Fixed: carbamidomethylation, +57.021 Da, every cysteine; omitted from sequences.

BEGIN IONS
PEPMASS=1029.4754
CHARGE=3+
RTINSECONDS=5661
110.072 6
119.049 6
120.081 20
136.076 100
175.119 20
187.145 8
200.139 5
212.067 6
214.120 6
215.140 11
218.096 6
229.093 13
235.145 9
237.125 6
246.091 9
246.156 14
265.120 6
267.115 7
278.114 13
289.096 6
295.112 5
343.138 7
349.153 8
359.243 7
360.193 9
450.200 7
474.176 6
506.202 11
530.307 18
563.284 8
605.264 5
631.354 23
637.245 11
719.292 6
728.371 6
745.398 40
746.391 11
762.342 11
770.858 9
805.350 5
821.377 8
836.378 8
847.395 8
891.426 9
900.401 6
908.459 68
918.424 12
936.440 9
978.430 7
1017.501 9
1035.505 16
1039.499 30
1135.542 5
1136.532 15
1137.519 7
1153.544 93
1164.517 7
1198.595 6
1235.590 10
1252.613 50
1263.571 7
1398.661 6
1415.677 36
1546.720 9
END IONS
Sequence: ITYGQGSGTAVYNNNMYVNMYNTGNIAR
Probability correct: 99%
Lower-ranked matches: none close
PTMs: none; Intensity explained: 80%; Backbone bonds with an ion: 16 of 27; Source protein: Olfactomedin-4 (OLFM4, Q6UX06); Location: 323-350; Organism: Homo sapiens; Observed mass: 3085.404 Da; Residues whose order the peaks leave open: I1-T2, Y3-Q5, G6-A10, Y12-N15, G24-N25
Fragment ions: {"136.076": "imm. Y", "175.119": "y1", "187.145": "a2", "214.120": "internal-VN", "215.140": "b2", "218.096": "internal-NM-CO", "229.093": "internal-NN", "237.125": "internal-TY-CO", "246.091": "internal-NM", "246.156": "y2", "265.120": "internal-TY", "267.115": "internal-MY-CO", "278.114": "internal-YN", "295.112": "internal-MY", "343.138": "internal-NNN", "349.153": "internal-YGQ", "359.243": "y3", "360.193": "b3-H2O", "450.200": "internal-TYGQ", "474.176": "internal-NNNM", "506.202": "internal-YNNN", "530.307": "y5", "563.284": "b5", "631.354": "y6", "728.371": "y7-NH3", "745.398": "y7", "847.395": "b9-H2O", "891.426": "y8-NH3", "908.459": "y8", "918.424": "b10-H2O", "936.440": "b10", "1017.501": "b11-H2O", "1035.505": "b11", "1039.499": "y9", "1135.542": "y10-H2O", "1153.544": "y10", "1235.590": "y11-NH3", "1252.613": "y11", "1398.661": "y12-NH3", "1415.677": "y12", "1546.720": "y13"}

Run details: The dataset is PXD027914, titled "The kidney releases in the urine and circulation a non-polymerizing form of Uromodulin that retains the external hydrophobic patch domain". Sample: Homo sapiens. Sample details: material: urine; method: Orbitrap Exploris 480, FAIMS 3 compensation voltages, 180 min gradient. The digesting enzyme was trypsin. Fragmentation = HCD.